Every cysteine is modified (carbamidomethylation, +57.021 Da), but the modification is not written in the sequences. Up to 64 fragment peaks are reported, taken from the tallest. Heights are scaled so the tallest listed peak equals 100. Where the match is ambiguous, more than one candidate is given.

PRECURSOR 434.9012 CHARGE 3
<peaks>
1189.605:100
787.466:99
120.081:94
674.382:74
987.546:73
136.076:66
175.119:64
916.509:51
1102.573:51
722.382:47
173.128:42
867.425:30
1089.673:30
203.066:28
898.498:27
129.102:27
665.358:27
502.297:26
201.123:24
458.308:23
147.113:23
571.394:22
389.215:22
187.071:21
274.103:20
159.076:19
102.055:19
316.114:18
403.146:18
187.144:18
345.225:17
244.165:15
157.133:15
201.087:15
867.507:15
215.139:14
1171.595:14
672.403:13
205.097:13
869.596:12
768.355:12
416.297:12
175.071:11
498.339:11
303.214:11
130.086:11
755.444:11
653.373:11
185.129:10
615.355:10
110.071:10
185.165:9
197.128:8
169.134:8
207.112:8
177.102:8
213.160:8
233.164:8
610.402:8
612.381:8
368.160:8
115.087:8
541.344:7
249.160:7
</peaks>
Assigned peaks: 102.06 imm. E, 159.08 internal DA-CO, 173.13 a2, 175.07 internal SD-CO, 175.12 y1, 187.07 internal DA, 201.09 internal AE, 201.12 b2, 203.07 internal SD, 274.10 internal SDA, 303.21 y2, 316.11 internal DAE, 403.15 internal SDAE, 416.30 y3, 674.38 y5, 787.47 y6, 898.50 y7-H2O, 916.51 y7, 987.55 y8, 1102.57 y9, 1171.60 y10-H2O, 1189.61 y10
Peptide call: LSDAELEELKR
Assignment confidence: almost certain, 99%
Error: -0.7 ppm; Intensity explained: 52%; Measured neutral mass: 1301.682 Da

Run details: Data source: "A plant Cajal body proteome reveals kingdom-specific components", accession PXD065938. Taxon: Nicotiana benthamiana. Conditions of this sample: material: leaf nuclear fractions and isolated Cajal bodies; extract: fluorescence-activated sorted nuclei and particles, crosslink reversed; method: label-free, Orbitrap Exploris 480, top20 HCD; pooled peak list. Enzymatic digestion was performed using trypsin. Fragment m/z values are singly charged equivalents where a charge could be assigned, and as recorded otherwise.